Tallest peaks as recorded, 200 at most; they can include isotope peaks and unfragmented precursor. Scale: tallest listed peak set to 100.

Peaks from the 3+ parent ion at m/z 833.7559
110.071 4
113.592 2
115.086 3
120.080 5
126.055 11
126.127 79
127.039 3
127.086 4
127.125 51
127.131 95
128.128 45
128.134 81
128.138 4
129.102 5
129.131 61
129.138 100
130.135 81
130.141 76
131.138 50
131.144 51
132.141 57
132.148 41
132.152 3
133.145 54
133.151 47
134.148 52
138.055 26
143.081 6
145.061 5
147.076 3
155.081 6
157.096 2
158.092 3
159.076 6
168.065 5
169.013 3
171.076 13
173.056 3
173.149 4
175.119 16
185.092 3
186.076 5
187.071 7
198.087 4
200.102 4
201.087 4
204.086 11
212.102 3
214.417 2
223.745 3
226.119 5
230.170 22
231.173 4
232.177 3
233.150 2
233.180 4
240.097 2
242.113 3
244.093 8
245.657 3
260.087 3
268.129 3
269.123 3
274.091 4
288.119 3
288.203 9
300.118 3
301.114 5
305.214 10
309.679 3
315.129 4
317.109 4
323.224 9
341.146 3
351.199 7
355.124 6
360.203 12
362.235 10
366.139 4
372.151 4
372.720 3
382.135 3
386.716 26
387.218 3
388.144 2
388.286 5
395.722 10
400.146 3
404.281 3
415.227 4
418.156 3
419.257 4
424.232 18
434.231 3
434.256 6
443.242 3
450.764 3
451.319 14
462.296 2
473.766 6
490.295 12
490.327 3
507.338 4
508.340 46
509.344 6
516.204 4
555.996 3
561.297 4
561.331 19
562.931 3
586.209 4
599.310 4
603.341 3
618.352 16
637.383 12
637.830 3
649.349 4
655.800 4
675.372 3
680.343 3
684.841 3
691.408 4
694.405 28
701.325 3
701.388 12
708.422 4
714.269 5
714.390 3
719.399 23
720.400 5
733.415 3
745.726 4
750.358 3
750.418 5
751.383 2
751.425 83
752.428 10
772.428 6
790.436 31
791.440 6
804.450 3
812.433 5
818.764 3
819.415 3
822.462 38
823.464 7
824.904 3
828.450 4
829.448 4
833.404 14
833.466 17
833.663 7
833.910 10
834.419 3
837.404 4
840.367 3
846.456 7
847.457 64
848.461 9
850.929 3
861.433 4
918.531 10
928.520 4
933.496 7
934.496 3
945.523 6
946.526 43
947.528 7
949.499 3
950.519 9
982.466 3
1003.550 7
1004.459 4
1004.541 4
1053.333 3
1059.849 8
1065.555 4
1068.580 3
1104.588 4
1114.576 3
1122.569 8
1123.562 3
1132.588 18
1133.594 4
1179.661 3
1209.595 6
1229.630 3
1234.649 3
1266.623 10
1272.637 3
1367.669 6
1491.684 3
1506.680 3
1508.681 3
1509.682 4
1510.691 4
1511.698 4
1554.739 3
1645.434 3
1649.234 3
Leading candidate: [+304.2071]-GGAAGTAGVGETGSGDQAGGEGK[+304.2071]
Chance of being right: 99%
Molecular formula: C89[13C]14H169N27[15N]4O40
Calculated monoisotopic mass: 2498.2494 Da
Precursor error: -1.4 ppm
Bond coverage: 22 of 22
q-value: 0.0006
Protein's organism: Homo sapiens
Measured neutral mass: 2498.246 Da
Fragment assignments:
y1 +K[+304.2071]	451.319
y2 +G	508.340
y3 +E	637.383
y4 +G	694.405
y5 +G	751.425
y6 +A	822.462
y7 +Q	950.519
y8 +D	1065.555
y9 +G	1122.569
y10 +S	1209.595
y11 +G	1266.623
y12 +T	1367.669
b1 +[+304.2071]-G	362.235
b2 +G	419.257
b3 +A	490.295
b4 +A	561.331
b5 +G	618.352
b6 +T	719.399
b7 +A	790.436
b8 +G	847.457
b9 +V	946.526
b10 +G	1003.550
b11 +E	1132.588
y2-H2O	490.327
y5-H2O	733.415
y6-H2O	804.450
y7-NH3	933.496
b6-H2O	701.388
b7-H2O	772.428
b9-H2O	928.520
b11-H2O	1114.576
b13-H2O	1272.637
a3	462.296
a6	691.408
a9	918.531
a11	1104.588
int AA-CO	115.086
int GV-CO	129.102
int AA	143.081
int GS	145.061
int GV	157.096
int GT	159.076
int GD	173.056
int GE	187.071
int QA	200.102
int DQ	244.093
int SGD	260.087
int GET	288.119
int GDQ	301.114
int DQA	315.129
int GSGD	317.109
int GDQA	372.151
int SGDQ	388.144
whole tag	305.214
reporter	126.127
reporter	127.125
reporter	127.131
reporter	128.128
reporter	128.134
reporter	128.138
reporter	129.131
reporter	129.138
reporter	130.135
reporter	130.141
reporter	131.138
reporter	131.144
reporter	132.141
reporter	132.148
reporter	132.152
reporter	133.145
reporter	133.151
reporter	134.148
y2 iso1	509.344
b6 iso1	720.400
y5 iso1	752.428
b7 iso1	791.440
y6 iso1	823.464
b8 iso1	848.461
y7-NH3 iso1	934.496
b9 iso1	947.528
y9 iso1	1123.562
b11 iso1	1133.594

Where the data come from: Organism(s): Homo sapiens. For digestion, trypsin was used. Instrument: Orbitrap Exploris 480, HCD.